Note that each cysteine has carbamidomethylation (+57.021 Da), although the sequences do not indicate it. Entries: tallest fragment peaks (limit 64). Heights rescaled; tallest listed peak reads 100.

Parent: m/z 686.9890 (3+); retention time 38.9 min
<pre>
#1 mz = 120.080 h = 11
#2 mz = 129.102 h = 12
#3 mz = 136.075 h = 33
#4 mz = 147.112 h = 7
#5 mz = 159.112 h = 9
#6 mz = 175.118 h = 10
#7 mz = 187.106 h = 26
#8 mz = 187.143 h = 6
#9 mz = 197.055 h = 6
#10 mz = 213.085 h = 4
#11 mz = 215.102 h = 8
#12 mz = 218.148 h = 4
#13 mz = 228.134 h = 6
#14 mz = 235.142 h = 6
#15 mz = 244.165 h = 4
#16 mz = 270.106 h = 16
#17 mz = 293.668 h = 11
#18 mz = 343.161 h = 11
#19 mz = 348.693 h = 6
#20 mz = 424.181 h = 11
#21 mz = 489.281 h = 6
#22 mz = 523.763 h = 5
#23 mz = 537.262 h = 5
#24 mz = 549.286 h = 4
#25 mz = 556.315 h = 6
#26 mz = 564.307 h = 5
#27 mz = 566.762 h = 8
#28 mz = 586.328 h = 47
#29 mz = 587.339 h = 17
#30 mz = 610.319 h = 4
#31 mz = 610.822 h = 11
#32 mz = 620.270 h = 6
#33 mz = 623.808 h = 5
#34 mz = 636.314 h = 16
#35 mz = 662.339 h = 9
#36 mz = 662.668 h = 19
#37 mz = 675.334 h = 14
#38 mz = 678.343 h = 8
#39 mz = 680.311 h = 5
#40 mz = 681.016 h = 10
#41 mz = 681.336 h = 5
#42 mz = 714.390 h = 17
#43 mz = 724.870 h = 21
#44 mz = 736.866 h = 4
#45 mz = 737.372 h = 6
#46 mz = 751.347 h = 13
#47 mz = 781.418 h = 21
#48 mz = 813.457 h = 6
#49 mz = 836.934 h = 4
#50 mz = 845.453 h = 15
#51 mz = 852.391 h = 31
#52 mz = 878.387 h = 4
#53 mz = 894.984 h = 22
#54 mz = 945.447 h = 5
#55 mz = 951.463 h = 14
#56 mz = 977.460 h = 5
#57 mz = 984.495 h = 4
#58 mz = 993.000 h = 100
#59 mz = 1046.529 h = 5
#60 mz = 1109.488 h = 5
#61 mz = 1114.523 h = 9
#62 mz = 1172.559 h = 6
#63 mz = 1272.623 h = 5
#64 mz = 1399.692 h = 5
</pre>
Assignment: DVQYNPDIYVTDSTTEAK (prob. 0.99)
Formula: C89H135N21O35
Matched intensity: 26%
Bond coverage: 11 of 17
Protein match: Protein phosphatase fem-2 (fem-2, P49594)
Residues: 112-129
Taxon: Caenorhabditis elegans
Precursor neutral mass: 2057.945 Da
Ions assigned:
- y1, 147.112
- y2, 218.148
- y5, 549.286
- y6, 636.314
- y7, 751.347
- y8, 852.391
- y9, 951.463
- y10, 1114.523
- b2, 215.102
- b3, 343.161
- b5, 620.270
- y1-H2O, 129.102
- a2, 187.106
- Imm-Y, 136.075

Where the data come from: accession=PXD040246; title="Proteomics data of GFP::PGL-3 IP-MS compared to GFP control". This one is from Caenorhabditis elegans. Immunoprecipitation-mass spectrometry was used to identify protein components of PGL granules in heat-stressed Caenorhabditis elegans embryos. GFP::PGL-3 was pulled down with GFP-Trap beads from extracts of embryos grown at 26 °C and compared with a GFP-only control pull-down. The sample: material: embryos; treatment: heat stress (26 °C); extract: GFP-Trap immunoprecipitation. Peptides were produced with trypsin as the protease. These are HCD spectra acquired on Orbitrap Exploris 480.